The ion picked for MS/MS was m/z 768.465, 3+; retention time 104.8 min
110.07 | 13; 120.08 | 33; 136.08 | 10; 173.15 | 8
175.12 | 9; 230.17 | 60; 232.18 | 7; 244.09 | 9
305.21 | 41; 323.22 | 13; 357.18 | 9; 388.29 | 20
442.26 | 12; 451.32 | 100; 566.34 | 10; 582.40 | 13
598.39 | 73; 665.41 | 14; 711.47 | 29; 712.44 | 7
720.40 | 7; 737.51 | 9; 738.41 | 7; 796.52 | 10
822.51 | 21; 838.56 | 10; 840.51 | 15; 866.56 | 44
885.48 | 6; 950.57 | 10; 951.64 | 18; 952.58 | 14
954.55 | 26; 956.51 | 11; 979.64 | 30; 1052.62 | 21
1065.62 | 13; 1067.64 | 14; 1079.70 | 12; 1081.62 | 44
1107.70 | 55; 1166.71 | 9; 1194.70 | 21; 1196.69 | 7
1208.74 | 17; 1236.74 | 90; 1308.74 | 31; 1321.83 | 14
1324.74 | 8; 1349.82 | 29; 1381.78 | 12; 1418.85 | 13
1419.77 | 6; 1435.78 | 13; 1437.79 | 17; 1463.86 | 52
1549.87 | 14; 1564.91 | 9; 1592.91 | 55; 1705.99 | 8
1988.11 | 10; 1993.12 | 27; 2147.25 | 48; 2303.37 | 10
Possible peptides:
1) [+304.2071]-K[+304.2071]ELQELNELFK[+304.2071], near certain
Modifications: a TMTpro tag on the N-terminus, a TMTpro tag on K1 and a TMTpro tag on K11
Monoisotopic mass: 2302.3718 Da
Intensity explained: 59%
Backbone bonds with an ion: 10 of 10
Protein's organism: Mus musculus
Neutral mass: 2302.373 Da
Peak annotations: 451.32 y1, 1236.74 b5, 598.39 y2, 1107.70 b4, 1592.91 b8, 1463.86 b7, 866.56 b2, 305.21 cleaved tag, 120.08 imm F, 979.64 b3, 1349.82 b6, 711.47 y3, 954.55 y5, 951.64 a3, 1208.74 a5, 840.51 y4, 1067.64 y6, 1321.83 a6, 1079.70 a4, 2303.37 p, 838.56 a2, 244.09 int NE, 357.18 int ELN, 737.51 b1, 1564.91 a8, 1705.99 b9, 1324.74 y8, 1196.69 y7

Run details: Origin (species): Mus musculus. Sample details: material: chondrocytes; extract: total protein (unenriched); fraction: 11. Peptides were generated by digestion with trypsin. Source instrument: Orbitrap Fusion Lumos.